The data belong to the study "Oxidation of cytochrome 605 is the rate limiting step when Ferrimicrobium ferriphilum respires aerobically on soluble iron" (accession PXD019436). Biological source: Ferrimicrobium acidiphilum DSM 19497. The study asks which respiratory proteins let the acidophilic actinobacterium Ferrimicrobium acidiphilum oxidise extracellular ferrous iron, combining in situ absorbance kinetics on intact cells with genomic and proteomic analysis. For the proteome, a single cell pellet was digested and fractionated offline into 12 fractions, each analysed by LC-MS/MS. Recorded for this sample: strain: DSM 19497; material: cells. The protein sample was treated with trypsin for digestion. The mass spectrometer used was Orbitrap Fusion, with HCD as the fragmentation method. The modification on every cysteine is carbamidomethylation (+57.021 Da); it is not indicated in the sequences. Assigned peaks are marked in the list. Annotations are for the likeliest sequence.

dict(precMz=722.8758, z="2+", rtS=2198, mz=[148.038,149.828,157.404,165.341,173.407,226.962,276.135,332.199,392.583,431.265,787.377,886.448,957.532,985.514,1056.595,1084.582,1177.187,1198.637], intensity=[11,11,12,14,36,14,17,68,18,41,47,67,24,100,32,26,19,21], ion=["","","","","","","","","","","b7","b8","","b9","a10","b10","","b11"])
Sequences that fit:
* FRVPDGDVVVNDL: 0.90
Formula: C64H101N17O21 | Calculated mass: 1443.7358 Da | Precursor mass error: +0.9 ppm | Bond coverage: 5 of 12 | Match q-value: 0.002 | From protein: Glutamate--tRNA ligase (gltX, A0A0D8FW12) | Protein positions: 140-152 | Precursor neutral mass: 1443.737 Da | Cleavage: one end was not made by the enzyme | Residues whose order the peaks leave open: F1-D7, D12-L13